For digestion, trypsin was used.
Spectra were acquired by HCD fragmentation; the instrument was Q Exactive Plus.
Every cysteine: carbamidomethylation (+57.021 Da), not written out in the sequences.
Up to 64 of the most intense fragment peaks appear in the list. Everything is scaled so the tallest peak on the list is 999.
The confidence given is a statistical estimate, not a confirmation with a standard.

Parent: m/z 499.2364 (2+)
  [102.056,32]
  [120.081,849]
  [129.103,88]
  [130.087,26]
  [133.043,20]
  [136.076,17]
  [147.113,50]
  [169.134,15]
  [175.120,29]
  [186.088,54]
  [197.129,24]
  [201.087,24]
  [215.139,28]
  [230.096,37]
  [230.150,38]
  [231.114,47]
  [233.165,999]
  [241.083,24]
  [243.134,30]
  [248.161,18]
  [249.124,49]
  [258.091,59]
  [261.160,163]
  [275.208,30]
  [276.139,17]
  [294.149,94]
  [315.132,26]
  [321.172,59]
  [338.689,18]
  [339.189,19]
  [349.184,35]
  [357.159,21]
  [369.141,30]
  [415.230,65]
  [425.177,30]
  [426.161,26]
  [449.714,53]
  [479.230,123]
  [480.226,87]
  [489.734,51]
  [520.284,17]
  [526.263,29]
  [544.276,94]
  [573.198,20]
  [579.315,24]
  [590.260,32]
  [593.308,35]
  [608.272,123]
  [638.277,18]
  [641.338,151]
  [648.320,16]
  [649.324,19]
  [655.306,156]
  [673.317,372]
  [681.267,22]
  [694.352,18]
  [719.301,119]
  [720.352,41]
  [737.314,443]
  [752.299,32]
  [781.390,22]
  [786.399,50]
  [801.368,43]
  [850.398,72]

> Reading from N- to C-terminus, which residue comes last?
Lysine [K].

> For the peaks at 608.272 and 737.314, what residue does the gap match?
The gap is 129.042, which matches glutamate (E), residue mass 129.043.

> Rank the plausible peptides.
FIEEGQM(ox)K
Probability correct: 99%
Other contenders: none

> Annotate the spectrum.
102.056 (Imm-E), 120.081 (Imm-F), 129.103 (y1-H2O), 130.087 (y1-NH3), 147.113 (y1), 186.088 (int GQ), 215.139 (int IE-CO), 230.150 (y2-CH4SO), 233.165 (a2), 243.134 (int IE), 261.160 (b2), 276.139 (y2-H2O), 294.149 (y2), 315.132 (int EGQ), 415.230 (y4-CH4SO), 479.230 (y4), 544.276 (y5-CH4SO), 590.260 (y5-H2O), 608.272 (y5), 673.317 (y6-CH4SO), 719.301 (y6-H2O), 737.314 (y6), 786.399 (y7-CH4SO), 850.398 (y7)

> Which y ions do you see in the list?
y1, y2, y4, y5, y6 and y7.

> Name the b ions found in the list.
b2.